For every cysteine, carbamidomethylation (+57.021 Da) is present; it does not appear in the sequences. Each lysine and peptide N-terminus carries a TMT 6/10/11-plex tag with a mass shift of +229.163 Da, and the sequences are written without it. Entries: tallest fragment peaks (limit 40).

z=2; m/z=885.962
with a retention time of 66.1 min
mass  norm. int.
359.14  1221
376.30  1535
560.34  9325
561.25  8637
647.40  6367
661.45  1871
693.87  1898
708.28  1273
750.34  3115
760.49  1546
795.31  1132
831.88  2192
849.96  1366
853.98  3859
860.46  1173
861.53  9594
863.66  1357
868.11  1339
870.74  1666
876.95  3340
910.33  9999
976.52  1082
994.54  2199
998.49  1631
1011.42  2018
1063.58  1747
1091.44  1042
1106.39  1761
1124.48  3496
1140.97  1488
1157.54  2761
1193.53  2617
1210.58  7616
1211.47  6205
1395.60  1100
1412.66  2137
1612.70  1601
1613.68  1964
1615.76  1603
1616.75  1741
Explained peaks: 376.30 y1, 560.34 y3, 647.40 y4, 760.49 y5, 861.53 y6, 976.52 y7, 1063.58 y8, 1210.58 y9, 1412.66 y11, 359.14 b1, 708.28 b4, 795.31 b5, 910.33 b6, 1011.42 b7, 1124.48 b8, 1395.60 b11, 1193.53 b9-18, 876.95 precursor-18^2+
Best candidate: ESDFSDTLSPSK
Match confidence: 0.99
Mods: only the fixed ones
Chemical formula: C71[13C]8H125N15[15N]2O28
Theoretical neutral mass: 1769.9089 Da
Share of listed intensity explained: 56%
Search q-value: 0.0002
From protein: Sarcolemmal membrane-associated protein (SLMAP, Q14BN4)
Position in protein: 444-455
Protein's organism: Homo sapiens
Neutral mass: 1769.909 Da
Order not shown by the fragments: S2-D3, P10-S11

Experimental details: The sample is from Homo sapiens. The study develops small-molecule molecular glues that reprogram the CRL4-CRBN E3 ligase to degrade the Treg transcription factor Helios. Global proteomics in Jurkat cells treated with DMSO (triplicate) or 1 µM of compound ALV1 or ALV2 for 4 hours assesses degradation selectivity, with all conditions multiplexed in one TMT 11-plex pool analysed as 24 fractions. Conditions of this sample: run type: fraction series; strain: Jurkat; material: cells; health: T-cell acute lymphoblastic leukemia cell line; time: 4 hours; tmt channels: vehicle (DMSO) x3, ALV1 1 µM, ALV2 1 µM; fraction: 1. Protease for the digest: trypsin. The mass spectrometer used was Orbitrap Fusion Lumos, with CID as the fragmentation method. Fragments were measured at unit resolution, so match them within 0.5 m/z.